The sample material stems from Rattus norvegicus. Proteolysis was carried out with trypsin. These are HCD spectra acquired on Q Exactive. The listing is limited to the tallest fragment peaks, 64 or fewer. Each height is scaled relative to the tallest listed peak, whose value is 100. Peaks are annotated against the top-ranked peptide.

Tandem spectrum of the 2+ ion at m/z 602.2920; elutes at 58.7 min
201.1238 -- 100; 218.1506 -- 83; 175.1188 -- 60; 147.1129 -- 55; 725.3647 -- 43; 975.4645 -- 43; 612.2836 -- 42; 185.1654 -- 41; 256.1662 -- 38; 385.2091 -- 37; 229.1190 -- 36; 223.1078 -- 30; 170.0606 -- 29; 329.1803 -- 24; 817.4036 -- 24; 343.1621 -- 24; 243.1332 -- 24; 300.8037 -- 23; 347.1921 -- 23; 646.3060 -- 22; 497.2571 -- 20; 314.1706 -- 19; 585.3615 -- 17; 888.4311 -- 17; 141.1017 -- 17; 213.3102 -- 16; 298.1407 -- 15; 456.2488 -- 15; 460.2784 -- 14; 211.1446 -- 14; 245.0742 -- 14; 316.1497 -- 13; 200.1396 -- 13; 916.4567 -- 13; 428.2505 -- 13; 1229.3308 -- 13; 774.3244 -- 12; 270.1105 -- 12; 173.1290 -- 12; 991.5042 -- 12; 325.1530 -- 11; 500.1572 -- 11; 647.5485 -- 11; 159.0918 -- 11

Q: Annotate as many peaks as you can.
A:
mz,ion
175.1188,y1
497.2571,y4
612.2836,y5
725.3647,y6
888.4311,y7
975.4645,y8
229.1190,b2
316.1497,b3
298.1407,b3-18
201.1238,a2

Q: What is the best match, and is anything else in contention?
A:
1. DLSYLDQGHR, probability 0.99

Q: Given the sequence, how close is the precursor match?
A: The theoretical value, m/z 602.2913, yields a relative error of +1.2 ppm.

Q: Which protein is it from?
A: Rho GTPase-activating protein 35 (Arhgap35, P81128), residues 1055 to 1064.

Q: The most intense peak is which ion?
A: For m/z 201.1238, the assignment is a2: the first 2 residues (DL), charge 1+, minus CO.